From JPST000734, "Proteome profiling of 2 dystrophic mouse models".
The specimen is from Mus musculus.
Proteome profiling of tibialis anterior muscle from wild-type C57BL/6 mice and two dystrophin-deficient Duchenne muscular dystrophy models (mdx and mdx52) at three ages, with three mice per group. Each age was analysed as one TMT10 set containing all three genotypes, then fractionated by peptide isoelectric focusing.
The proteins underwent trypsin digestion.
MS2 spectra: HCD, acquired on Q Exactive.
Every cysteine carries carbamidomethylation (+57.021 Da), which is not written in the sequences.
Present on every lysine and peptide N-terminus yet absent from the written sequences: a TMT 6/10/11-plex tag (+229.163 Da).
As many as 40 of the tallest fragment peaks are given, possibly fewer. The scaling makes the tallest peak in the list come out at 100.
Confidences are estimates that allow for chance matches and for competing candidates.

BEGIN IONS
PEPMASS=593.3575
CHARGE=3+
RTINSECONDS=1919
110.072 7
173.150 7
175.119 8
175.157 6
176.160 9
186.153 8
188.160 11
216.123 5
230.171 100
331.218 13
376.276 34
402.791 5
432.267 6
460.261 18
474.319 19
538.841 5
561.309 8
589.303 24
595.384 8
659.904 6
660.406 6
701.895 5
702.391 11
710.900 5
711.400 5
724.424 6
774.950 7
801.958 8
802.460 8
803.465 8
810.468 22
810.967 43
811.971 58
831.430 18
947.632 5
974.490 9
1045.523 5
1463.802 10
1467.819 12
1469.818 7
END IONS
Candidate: TEELEE[Methyl]AKK
Assignment confidence: high, 90%
Other contenders: none found
PTMs: methylation on E6
Monoisotopic mass: 1777.0442 Da
Intensity explained: 55%
Bond coverage: 8 of 8
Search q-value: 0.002
Neutral mass: 1777.051 Da
Residues whose order the peaks leave open: none
Annotation: 230.171 [whole tag], 331.218 [b1], 376.276 [y1], 402.791 [y3^2+], 432.267 [a2], 460.261 [b2], 474.319 [y4^2+], 538.841 [y5^2+], 561.309 [a3], 589.303 [b3], 595.384 [y6^2+], 659.904 [y7^2+], 660.406 [y7^2+ isotope], 701.895 [b8^2+], 702.391 [b4], 724.424 [y8^2+], 831.430 [b5], 947.632 [y4], 974.490 [b6], 1045.523 [b7]